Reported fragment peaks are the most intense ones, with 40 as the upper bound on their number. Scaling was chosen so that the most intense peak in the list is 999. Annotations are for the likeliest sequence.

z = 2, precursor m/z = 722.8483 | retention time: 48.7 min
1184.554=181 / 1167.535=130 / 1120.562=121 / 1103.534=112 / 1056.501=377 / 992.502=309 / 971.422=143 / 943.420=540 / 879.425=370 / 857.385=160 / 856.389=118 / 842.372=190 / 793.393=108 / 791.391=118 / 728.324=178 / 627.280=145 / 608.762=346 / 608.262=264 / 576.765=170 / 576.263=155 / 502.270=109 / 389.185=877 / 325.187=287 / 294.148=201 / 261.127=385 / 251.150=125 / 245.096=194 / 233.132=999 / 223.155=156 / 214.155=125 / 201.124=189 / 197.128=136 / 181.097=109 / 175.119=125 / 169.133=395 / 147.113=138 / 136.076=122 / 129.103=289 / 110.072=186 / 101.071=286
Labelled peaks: 147.113 is y1 +K | 294.148 is y2 +M[Oxidation] | 627.280 is y5 +GFE | 728.324 is y6 +T | 842.372 is y7 +N | 943.420 is y8 +T | 1056.501 is y9 +I | 1184.554 is y10 +Q | 261.127 is b2 +M[Oxidation]L | 389.185 is b3 +Q | 502.270 is b4 +I | 129.103 is y1-H2O | 879.425 is y8-CH4SO | 992.502 is y9-CH4SO | 1120.562 is y10-CH4SO | 1167.535 is y10-NH3 | 197.128 is b2-CH4SO | 325.187 is b3-CH4SO | 233.132 is a2 | 101.071 is immonium Q
ID: M[Oxidation]LQITNTGFEM[Oxidation]K 90%
Modified residues: oxidation on M1 and oxidation on M11; Theoretical neutral mass: 1443.6738 Da; Error: +5.7 ppm; Species: Homo sapiens; Neutral mass: 1443.682 Da; Order not fixed by the main ion series: M1-L2, G8-E10

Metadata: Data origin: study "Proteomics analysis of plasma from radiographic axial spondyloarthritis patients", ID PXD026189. The sample was prepared from Homo sapiens. Conditions of this sample: material: depleted plasma; treatment: adalimumab; clinical group: axial spondyloarthritis, responder. Digestion was done with trypsin. Mass spectrometer used: Q Exactive HF.